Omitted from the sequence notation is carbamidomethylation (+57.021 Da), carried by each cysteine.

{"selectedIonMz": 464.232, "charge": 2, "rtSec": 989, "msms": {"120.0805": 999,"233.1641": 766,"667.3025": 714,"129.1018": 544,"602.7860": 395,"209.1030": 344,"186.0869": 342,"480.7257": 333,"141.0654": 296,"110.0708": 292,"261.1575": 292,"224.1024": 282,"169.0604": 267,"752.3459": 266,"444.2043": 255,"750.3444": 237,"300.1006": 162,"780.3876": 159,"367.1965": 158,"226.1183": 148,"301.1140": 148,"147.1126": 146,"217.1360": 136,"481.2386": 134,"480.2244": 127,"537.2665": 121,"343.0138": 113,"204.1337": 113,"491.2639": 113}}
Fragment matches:
y1 +K 147.11
y2 +G 204.13
y3 +Y 367.20
y4 +N 481.24
y6 +AD 667.30
y7 +L 780.39
b2 +FL 261.16
y1-H2O 129.10
a2 233.16
internal-ADN 301.11
Imm-F 120.08
Best hit: FLADNYGK, 99%
Elemental formula: C43H62N10O13
Calculated mass: 926.4498 Da
Backbone bonds with an ion: 6 of 7
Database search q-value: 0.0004
From protein: Ribonuclease I (rna, P21338)
Residues: 186-193
Observed mass: 926.449 Da
Order taken from the database: A3-D4

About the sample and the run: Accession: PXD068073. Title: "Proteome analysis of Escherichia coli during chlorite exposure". Source species: Escherichia coli. Proteins were subjected to digestion with trypsin. The experiment used Orbitrap Astral as its mass spectrometer.